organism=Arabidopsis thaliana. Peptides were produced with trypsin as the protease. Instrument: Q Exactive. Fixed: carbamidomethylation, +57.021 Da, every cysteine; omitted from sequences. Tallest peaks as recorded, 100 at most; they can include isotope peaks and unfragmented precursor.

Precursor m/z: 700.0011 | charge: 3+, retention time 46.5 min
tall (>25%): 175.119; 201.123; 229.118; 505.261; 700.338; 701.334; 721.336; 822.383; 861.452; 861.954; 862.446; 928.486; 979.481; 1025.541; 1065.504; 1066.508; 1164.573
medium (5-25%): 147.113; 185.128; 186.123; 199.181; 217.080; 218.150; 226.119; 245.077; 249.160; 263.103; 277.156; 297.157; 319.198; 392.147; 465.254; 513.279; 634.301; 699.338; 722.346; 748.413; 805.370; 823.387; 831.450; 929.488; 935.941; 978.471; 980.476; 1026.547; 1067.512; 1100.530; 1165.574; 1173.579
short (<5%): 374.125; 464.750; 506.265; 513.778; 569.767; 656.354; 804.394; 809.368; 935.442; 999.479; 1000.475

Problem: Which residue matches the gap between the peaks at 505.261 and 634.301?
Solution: With a residue mass of 129.043, glutamate (E) matches the gap of 129.040.

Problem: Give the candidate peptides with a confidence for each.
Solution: {"VEFDEEGKVSGVTSEGETAK": 0.99}

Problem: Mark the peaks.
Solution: y1 (147.113) | y2 (218.150) | y3 (319.198) | y5 (505.261) | y6 (634.301) | y7 (721.336) | y8 (822.383) | y10 (978.471) | y11 (1065.504) | y12 (1164.573) | y16++ (804.394) | y18++ (935.442) | b2 (229.118) | a2 (201.123) | internal GK (186.123) | internal SE (217.080) | internal DE (245.077) | internal FD (263.103) | internal EFD (392.147) | y5 13C (506.265) | y7 13C (722.346) | y8 13C (823.387) | y18++ 13C (935.941) | y11 13C (1066.508) | y11 13C2 (1067.512) | y12 13C (1165.574)

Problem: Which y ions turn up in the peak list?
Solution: y1, y2, y3, y5, y6, y7, y8, y10, y11, y12, y16 and y18.

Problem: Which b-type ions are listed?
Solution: b2.

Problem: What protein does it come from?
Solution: Guanosine nucleotide diphosphate dissociation inhibitor 1 (GDI1, Q96254), residues 258 to 277 (not unique: other genes encoding it, 1).

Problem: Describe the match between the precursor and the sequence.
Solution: Against the calculated m/z of 699.9989, the error is +3.1 ppm.